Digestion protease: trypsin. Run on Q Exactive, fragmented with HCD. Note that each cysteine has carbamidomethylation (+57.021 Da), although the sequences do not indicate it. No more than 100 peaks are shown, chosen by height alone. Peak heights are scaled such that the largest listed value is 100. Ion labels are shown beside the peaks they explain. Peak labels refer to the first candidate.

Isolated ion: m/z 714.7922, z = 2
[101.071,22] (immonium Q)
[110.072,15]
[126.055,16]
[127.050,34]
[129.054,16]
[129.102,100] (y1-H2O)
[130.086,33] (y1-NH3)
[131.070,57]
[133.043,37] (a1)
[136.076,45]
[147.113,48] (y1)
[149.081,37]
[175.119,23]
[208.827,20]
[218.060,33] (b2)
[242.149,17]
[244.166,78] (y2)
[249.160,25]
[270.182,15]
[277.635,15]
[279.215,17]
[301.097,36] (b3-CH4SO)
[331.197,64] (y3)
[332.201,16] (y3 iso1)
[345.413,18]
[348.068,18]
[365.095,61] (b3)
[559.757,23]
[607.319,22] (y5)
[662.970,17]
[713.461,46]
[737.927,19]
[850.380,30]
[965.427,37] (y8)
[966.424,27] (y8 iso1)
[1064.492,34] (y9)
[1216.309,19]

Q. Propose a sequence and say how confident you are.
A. CGM[Oxidation]VDDQFESPK
ID confidence: 0.99

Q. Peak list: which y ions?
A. y1, y2, y3, y5, y8 and y9.

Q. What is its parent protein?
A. Sickle tail protein (Skt, A2AQ25), residues 1561 to 1572; the same sequence is also encoded elsewhere (other genes: 1).